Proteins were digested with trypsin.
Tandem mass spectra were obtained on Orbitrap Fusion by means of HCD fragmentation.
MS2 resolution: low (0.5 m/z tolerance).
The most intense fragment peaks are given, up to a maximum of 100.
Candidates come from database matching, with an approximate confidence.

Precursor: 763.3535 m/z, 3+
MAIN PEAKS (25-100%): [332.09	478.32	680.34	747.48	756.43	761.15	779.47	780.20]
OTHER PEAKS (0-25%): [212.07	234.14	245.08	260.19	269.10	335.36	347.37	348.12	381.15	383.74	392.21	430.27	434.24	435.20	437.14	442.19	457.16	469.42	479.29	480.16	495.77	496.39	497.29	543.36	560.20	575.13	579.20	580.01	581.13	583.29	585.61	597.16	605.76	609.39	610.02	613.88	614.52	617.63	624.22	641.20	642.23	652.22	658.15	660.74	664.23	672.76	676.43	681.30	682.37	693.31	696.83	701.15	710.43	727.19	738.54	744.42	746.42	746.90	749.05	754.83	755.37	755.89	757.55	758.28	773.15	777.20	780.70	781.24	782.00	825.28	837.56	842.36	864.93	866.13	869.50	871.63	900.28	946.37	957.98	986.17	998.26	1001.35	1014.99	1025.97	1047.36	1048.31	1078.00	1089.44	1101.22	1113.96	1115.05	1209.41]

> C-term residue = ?
It is lysine (K).

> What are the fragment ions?
b7 (779.47) | y4 (478.32) | b6 (680.34) | y6 (756.43) | b3 or y3 (381.15) | y2 (234.14) | b6 isotope (681.30) | y6 isotope (757.55) | y4 isotope (479.29) | y13^2+ (755.37) | b9^2+ (495.77) | b13^2+ (710.43) | y7 (869.50)

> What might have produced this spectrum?
NEHDLAVPNGENEIYDPFSK
Conf.: 99%
Could also be: none found

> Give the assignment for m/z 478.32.
The peak at m/z 478.32 belongs to y4, i.e. the last 4 residues (PFSK), charge 1+.

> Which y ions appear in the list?
y2, y4, y6, y7 and y13.

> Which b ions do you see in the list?
b6, b7, b9 and b13.